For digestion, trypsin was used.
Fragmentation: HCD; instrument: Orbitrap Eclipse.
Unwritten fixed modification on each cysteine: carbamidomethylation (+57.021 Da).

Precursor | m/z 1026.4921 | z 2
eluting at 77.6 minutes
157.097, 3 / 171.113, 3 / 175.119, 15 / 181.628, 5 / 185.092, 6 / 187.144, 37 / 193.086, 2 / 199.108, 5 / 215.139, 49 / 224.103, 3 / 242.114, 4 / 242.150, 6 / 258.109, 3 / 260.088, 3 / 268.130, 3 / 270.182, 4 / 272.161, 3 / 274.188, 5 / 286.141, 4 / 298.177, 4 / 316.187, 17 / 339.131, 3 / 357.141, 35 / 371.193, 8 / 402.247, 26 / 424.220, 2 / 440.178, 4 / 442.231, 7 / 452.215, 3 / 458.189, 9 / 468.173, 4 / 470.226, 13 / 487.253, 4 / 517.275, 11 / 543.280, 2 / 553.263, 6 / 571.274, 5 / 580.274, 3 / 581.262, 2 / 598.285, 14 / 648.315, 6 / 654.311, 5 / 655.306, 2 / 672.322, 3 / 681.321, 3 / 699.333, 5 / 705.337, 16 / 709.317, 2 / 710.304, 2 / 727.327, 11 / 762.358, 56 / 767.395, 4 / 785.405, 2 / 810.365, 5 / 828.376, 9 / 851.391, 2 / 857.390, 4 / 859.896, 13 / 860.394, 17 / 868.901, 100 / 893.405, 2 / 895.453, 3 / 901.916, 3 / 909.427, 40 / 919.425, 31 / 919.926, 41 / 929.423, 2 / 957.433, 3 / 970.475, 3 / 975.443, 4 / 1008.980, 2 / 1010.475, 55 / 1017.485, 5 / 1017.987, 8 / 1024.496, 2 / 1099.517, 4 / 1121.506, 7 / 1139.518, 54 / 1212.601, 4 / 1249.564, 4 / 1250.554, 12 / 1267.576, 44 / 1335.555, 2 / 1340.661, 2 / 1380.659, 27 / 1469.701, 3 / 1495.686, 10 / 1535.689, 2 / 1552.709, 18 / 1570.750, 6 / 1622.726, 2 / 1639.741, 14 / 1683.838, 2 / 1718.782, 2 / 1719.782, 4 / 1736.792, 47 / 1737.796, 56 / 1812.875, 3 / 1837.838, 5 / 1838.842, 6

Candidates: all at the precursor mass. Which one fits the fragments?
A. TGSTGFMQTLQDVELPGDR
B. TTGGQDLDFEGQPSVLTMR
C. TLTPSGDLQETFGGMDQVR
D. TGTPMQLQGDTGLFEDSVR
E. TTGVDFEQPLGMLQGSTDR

C
Matched fragment ions of the b and y series: 5 for A, 1 for B, 23 for C, 3 for D and 2 for E.

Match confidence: very high
Labelled peaks: 868.901 [y16²⁺], 1737.796 [y16 13C], 762.358 [y7], 1010.475 [y9], 1139.518 [y10], 215.139 [b2], 1736.792 [y16], 1267.576 [y11], 919.926 [y17²⁺ 13C], 909.427 [y8], 187.144 [a2], 357.141 [int(PSGD)], 919.425 [y17²⁺], 1380.659 [y12], 402.247 [y3], 1552.709 [y14], 316.187 [b3], 860.394 [y16-NH3²⁺], 705.337 [y6], 175.119 [y1], 598.285 [int(PSGDLQ)], 1639.741 [y15], 859.896 [y16-H2O²⁺], 470.226 [int(PSGDL)], 1250.554 [y11-NH3], 517.275 [y4], 1495.686 [y13], 1017.987 [prec-NH3²⁺], 371.193 [int(LQE)], 1121.506 [y10-H2O], 1838.842 [y17 13C], 242.150 [int(LQ)], 648.315 [y5], 185.092 [int(PS)], 274.188 [y2], 1837.838 [y17], 1017.485 [prec-H2O²⁺], 199.108 [int(TP)], 654.311 [b7-H2O], 1249.564 [y11-H2O], 242.114 [int(PSG)], 767.395 [b8-H2O], 1719.782 [y16-NH3], 298.177 [b3-H2O], 286.141 [int(TPS)], 224.103 [int(PSG-H2O)], 268.130 [int(TPS-H2O)], 260.088 [int(SGD)], 157.097 [int(PS-CO)], 258.109 [int(QE)], 171.113 [int(TP-CO)], 895.453 [b9-H2O], 672.322 [b7], 1622.726 [y15-NH3], 1024.496 [b10-H2O], 785.405 [b8], 1718.782 [y16-H2O]